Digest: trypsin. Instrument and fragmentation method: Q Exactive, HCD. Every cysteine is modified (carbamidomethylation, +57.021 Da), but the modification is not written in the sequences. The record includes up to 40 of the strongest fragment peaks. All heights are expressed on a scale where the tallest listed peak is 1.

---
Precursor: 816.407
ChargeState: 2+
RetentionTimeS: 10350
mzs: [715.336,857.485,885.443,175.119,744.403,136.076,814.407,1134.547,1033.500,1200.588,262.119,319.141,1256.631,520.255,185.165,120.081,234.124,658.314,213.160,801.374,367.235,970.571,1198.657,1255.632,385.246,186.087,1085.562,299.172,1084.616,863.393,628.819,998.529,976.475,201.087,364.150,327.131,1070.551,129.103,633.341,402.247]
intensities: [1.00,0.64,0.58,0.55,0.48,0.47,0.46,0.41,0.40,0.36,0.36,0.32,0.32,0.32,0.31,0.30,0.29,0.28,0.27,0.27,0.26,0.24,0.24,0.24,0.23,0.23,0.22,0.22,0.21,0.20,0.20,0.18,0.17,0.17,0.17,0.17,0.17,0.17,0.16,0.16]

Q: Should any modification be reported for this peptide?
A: No reportable modification.

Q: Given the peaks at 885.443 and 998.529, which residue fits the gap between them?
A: The spacing comes out at 113.086. That corresponds to leucine or isoleucine (L/I), residue mass 113.084.

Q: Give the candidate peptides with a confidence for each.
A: GFNIDSLAVGPAEADR
Certainty: 0.99

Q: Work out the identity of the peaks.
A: 120.081 (immonium F), 175.119 (y1), 319.141 (b3), 658.314 (y6), 715.336 (y7), 801.374 (b8-NH3), 814.407 (y8), 885.443 (y9), 998.529 (y10), 1085.562 (y11), 1200.588 (y12)

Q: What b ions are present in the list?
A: b3.

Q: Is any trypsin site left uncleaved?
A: None present.